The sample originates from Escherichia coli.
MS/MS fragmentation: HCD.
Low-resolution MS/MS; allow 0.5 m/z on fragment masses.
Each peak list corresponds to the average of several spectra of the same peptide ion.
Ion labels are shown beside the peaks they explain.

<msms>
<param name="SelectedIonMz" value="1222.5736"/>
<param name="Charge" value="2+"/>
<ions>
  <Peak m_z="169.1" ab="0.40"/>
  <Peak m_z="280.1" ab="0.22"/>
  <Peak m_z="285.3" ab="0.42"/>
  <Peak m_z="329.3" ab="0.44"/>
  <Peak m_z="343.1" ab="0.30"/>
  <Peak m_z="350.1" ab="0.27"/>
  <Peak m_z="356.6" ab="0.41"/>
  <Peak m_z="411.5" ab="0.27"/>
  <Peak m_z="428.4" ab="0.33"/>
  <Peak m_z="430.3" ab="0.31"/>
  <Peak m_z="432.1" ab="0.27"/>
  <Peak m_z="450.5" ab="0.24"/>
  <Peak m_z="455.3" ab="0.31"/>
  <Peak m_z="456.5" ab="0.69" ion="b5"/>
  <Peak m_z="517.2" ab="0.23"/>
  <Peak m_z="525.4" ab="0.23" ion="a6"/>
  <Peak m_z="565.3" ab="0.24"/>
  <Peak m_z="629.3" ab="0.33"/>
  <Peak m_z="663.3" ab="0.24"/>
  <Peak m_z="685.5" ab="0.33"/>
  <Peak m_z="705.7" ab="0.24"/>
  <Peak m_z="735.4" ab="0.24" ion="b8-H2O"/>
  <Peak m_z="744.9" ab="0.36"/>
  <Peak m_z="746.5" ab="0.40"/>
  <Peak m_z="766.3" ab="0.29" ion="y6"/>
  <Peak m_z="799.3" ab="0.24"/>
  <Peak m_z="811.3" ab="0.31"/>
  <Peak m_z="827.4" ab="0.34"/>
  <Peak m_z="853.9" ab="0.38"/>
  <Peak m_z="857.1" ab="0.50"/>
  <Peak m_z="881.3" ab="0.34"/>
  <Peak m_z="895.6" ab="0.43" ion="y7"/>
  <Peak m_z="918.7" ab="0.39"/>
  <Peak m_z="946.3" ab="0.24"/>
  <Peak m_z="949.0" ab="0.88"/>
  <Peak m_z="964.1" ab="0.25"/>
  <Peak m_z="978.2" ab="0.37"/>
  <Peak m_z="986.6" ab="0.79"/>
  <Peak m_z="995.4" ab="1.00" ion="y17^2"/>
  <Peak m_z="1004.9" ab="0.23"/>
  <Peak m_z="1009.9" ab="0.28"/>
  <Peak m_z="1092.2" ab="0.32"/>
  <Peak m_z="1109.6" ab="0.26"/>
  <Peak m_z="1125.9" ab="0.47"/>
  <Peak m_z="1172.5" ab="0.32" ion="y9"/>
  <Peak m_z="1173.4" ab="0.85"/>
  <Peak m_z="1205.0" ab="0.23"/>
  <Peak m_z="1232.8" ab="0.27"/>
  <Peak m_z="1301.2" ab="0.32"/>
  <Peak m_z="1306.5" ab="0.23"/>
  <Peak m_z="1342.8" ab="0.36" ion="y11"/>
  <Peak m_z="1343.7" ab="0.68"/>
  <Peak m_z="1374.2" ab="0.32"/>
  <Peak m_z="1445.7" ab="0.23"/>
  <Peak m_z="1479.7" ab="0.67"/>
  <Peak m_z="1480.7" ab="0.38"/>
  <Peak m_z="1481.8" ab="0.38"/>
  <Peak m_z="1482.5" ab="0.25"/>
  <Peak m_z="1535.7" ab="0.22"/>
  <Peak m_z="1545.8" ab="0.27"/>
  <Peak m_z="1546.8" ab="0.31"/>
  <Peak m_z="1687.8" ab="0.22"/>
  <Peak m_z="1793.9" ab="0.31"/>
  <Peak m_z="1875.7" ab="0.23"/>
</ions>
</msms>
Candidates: {"GELGVPVTFTTGLNYENM(ox)SENR": 0.90}
Modified residues: oxidation on M18
Chemical formula: C104H162N28O38S
Taxon: Escherichia coli
Residues the ladder does not order: G1-V5, P6-T11, G12-L13, N14-Y15, N17-R22